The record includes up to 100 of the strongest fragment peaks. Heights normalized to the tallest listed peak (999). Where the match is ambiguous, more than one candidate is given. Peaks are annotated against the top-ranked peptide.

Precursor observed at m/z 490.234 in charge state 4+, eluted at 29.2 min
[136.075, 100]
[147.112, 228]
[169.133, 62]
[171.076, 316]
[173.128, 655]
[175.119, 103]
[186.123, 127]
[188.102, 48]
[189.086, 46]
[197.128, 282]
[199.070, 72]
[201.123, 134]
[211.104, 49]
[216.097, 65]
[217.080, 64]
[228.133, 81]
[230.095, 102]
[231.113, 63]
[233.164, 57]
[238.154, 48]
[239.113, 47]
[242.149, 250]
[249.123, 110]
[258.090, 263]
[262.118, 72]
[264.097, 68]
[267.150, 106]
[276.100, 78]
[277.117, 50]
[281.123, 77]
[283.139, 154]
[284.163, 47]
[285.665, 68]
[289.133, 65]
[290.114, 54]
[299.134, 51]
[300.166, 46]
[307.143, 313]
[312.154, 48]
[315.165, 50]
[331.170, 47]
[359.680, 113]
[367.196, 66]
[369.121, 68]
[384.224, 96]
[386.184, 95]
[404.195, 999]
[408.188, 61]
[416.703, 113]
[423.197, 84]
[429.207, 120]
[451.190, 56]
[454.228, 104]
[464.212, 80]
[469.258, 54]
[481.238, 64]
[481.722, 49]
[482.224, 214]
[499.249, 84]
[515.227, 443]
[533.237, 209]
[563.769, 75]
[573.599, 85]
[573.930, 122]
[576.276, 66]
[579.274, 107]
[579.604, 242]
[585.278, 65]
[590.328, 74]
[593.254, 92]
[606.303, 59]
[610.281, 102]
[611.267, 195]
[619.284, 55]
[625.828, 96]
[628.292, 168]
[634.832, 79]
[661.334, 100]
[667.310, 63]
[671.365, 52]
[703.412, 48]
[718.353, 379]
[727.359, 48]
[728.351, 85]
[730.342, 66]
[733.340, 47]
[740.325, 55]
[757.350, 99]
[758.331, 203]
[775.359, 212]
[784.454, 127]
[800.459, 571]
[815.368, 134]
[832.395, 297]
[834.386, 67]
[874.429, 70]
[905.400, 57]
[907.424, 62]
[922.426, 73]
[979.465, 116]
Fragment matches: 147.11: y1; 211.10: b2-NH3; 228.13: b2; 289.13: y2-H2O; 290.11: y2-NH3; 300.17: internal NGK; 307.14: y2; 315.17: b3; 331.17: y5 2+; 359.68: y6 2+; 386.18: y3-H2O; 404.20: y3; 408.19: y7-NH3 2+; 416.70: y7 2+; 429.21: internal NGKE; 481.72: y8-NH3 2+; 515.23: y4-H2O; 533.24: y4; 563.77: y9 2+; 619.28: y10-H2O 2+; 628.29: y10 2+; 661.33: y5; 718.35: y6; 728.35: y12 2+
Interpretation: VQSM[Carbamidomethyl]LSEFFNGKEPC[Carbamidomethyl]K
Assignment confidence: uncertain, 45%
Other possibilities: [Carbamidomethyl]-VQSMLSEFFNGKEPC[Carbamidomethyl]K (uncertain, 40%)
Protein: Protein heat shock protein Hsp70 (HSP70A, B7FQ84)
Precursor neutral mass: 1956.907 Da

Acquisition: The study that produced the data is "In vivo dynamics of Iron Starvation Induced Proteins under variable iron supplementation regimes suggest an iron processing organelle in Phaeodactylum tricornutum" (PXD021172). Species sampled: Phaeodactylum tricornutum. Sample details: material: cells. Protease: trypsin. Mass spectrometer: Q Exactive Plus.